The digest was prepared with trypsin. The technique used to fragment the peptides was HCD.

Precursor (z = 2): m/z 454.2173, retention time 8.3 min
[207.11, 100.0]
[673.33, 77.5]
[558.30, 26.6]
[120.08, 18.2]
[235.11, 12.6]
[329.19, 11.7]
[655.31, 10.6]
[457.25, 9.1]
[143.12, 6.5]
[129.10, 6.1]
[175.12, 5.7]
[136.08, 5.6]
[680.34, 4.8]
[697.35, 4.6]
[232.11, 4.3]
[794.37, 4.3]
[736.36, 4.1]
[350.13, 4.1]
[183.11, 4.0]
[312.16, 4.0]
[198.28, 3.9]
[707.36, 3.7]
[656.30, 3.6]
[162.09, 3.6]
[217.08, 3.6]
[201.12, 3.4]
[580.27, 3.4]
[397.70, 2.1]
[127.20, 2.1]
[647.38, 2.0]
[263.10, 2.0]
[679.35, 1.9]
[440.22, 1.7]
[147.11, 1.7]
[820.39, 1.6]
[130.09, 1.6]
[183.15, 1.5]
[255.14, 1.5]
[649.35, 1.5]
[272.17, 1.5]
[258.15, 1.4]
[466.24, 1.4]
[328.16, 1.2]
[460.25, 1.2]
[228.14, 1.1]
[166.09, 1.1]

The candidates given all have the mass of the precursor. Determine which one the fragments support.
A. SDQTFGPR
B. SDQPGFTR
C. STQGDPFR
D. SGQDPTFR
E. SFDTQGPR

E, sequence SFDTQGPR. How many b and y ions match? 4 for A, 2 for B, 2 for C, 2 for D and 9 for E.

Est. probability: 99%
Ions assigned: 120.08 imm(F); 175.12 y1; 207.11 a2; 217.08 DT internal; 235.11 b2; 255.14 y2-NH3; 263.10 FD internal; 272.17 y2; 312.16 y3-NH3; 328.16 y6-H2O(2+); 329.19 y3; 350.13 b3; 440.22 y4-NH3; 457.25 y4; 558.30 y5; 655.31 y6-H2O; 656.30 y6-NH3; 673.33 y6; 820.39 y7